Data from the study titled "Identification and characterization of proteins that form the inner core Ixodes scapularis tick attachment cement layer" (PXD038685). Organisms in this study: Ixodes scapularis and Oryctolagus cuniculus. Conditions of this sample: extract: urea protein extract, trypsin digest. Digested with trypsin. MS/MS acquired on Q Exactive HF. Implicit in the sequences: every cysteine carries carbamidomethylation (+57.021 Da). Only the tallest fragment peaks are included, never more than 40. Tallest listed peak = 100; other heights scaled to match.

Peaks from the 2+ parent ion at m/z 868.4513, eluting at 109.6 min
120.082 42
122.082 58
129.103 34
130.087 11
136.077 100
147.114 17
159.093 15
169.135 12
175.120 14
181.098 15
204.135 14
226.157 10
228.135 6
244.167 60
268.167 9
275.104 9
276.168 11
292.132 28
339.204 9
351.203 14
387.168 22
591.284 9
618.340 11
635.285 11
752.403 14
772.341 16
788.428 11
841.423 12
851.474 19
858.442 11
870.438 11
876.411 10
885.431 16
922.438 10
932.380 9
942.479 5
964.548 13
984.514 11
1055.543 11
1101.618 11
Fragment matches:
y1 147.114
y2 204.135
y3 351.203
y8 752.403
y9 851.474
y10 964.548
y11 1101.618
b3 387.168
b5 635.285
b6 772.341
b7 885.431
b8 984.514
b9 1055.543
y1-H2O 129.103
y1-NH3 130.087
imm(F) 120.082
What it could be:
1. [Gln->pyro-Glu]-QFQFTHIVAASTAFGK [secure]
Calculated mass: 1734.8730 Da
Share of listed intensity explained: 38%
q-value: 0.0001
Protein: Putative electron transfer flavoprotein alpha subunit (A0A4D5S0J8)
Taxon: Ixodes scapularis
Stretches of unproven order: Q1-Q3, F4-T5, A10-A13